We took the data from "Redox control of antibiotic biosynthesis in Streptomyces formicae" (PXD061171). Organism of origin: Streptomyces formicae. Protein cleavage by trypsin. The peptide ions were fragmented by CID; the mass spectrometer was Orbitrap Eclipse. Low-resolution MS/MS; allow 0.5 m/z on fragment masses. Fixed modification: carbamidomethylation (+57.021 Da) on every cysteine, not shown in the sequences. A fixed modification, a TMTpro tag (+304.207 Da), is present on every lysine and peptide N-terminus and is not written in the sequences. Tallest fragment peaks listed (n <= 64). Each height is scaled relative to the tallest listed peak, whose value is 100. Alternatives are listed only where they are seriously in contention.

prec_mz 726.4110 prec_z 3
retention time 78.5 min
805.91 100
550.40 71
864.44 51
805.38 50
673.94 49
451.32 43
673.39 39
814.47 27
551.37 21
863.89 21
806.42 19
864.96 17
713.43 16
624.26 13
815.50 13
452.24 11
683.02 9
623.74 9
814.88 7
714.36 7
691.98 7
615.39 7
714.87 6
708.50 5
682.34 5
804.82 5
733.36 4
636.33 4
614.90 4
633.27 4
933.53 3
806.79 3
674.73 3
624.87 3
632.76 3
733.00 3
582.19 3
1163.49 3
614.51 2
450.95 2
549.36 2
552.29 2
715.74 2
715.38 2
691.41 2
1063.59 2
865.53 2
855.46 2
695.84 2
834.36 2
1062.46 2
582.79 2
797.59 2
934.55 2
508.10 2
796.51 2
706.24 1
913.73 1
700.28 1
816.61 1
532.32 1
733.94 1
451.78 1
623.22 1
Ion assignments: 451.32 y1+, 550.40 y2+, 713.43 y3+, 814.47 y4+, 933.53 b6+, 1163.49 b8+, 632.76 b9++, 682.34 b10++, 733.00 b11++, 864.44 b13++, 549.36 y7-H2O++, 623.74 b9-H2O++, 673.39 b10-H2O++, 805.38 b12-H2O++, 691.41 a4+, 551.37 y2+ iso1, 714.36 y3+ iso1, 934.55 b6+ iso1
Peptide call: LVDSDVETTVTYVK - confident, 99%
Mods: only the fixed ones | Calculated mass: 2176.2124 Da | Intensity explained: 50% | Bond coverage: 7 of 13 | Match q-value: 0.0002 | Protein match: Phytase-like domain-containing protein (KY5_0552, A0A291Q1F8) | Protein positions: 437-450 | Protein's organism: Streptomyces formicae | Neutral mass: 2176.211 Da | Order not fixed by the main ion series: L1-V6, E7-T8